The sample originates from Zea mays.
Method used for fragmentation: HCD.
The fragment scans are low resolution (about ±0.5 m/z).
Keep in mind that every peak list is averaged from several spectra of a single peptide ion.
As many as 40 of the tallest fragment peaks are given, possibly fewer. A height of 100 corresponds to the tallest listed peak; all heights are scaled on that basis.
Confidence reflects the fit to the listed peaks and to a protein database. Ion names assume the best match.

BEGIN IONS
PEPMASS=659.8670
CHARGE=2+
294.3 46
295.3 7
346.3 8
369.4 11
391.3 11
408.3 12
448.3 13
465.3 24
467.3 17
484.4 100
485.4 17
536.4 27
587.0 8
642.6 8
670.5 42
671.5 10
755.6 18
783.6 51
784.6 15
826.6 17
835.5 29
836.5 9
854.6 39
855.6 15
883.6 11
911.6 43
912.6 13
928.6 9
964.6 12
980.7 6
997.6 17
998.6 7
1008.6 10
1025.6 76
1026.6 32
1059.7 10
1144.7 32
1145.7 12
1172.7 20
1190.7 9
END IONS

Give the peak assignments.
| m/z | ion |
|---|---|
| 294.3 | y2 +FK |
| 408.3 | y3 +N |
| 465.3 | y4 +G |
| 536.4 | y5 +A |
| 835.5 | y7 +WL |
| 369.4 | b3 +RIV |
| 484.4 | b4 +D |
| 670.5 | b5 +W |
| 783.6 | b6 +L |
| 854.6 | b7 +A |
| 911.6 | b8 +G |
| 1025.6 | b9 +N |
| 1172.7 | b10 +F |
| 587.0 | b10(2+) |
| 391.3 | y3-NH3 |
| 448.3 | y4-NH3 |
| 467.3 | b4-NH3 |
| 1008.6 | b9-NH3 |
| 755.6 | a6 |
| 826.6 | a7 |
| 883.6 | a8 |
| 997.6 | a9 |
| 1144.7 | a10 or y10-H2O |
| 485.4 | b4 isotope |
| 671.5 | b5 isotope |
| 784.6 | b6 isotope |
| 855.6 | b7 isotope |
| 912.6 | b8 isotope |
| 1026.6 | b9 isotope |

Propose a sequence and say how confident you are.
RIVDWLAGNFK (confident, 99%)